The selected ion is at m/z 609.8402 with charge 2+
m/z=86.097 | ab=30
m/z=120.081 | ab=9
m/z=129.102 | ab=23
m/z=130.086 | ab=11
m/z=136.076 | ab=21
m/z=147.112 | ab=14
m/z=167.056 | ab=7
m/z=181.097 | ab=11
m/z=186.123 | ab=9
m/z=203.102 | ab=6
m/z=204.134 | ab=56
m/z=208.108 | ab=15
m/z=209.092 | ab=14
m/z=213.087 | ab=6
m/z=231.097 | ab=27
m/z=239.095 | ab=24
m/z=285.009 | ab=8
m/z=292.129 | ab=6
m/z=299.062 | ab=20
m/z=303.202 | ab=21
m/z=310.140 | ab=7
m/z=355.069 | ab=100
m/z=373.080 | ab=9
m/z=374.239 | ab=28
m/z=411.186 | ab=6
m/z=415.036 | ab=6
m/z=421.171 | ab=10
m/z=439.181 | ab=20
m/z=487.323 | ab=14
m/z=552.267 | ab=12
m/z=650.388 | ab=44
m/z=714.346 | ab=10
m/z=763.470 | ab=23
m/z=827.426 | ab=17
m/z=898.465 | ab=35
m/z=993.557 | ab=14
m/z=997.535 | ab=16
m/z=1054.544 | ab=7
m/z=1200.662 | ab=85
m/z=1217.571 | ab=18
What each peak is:
204.134	y2
650.388	y6
898.465	b8-H2O
86.097	Imm-L/I
374.239	y4
231.097	internal-TE
763.470	y7
129.102	y1-H2O
136.076	Imm-Y
303.202	y3
439.181	b4-NH3
827.426	b7-H2O
997.535	b9-H2O
208.108	b2-H2O
993.557	y9
147.112	y1
487.323	y5
209.092	b2-NH3
552.267	b5-NH3
130.086	y1-NH3
714.346	b6-H2O
186.123	y2-H2O
310.140	b3-NH3
203.102	internal-TE-CO
213.087	internal-TE-H2O
Peptide matches:
- QPTEIYIAVGK - 0.99
PTMs: none
Elemental formula: C56H91N13O17
Calculated mass: 1217.6656 Da
Precursor error: +0.2 ppm
Intensity explained: 60%
Bonds covered: 8 of 10
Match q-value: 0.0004
Organism: Flavobacterium johnsoniae
Order not shown by the fragments: Q1-P2, T3-E4

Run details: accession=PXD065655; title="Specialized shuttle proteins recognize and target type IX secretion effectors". This one is from Flavobacterium johnsoniae. Sample conditions: strain: CJ1827 (streptomycin-resistant derivative of ATCC 17061); material: cell lysate; medium: Casitone Yeast Extract (CYE); extract: anti-GFP co-immunoprecipitation after DSSO cross-linking. Digestion enzyme: trypsin. Spectrometer: Q Exactive Plus. The software merged each recognised isotope cluster into one peak at charge 1.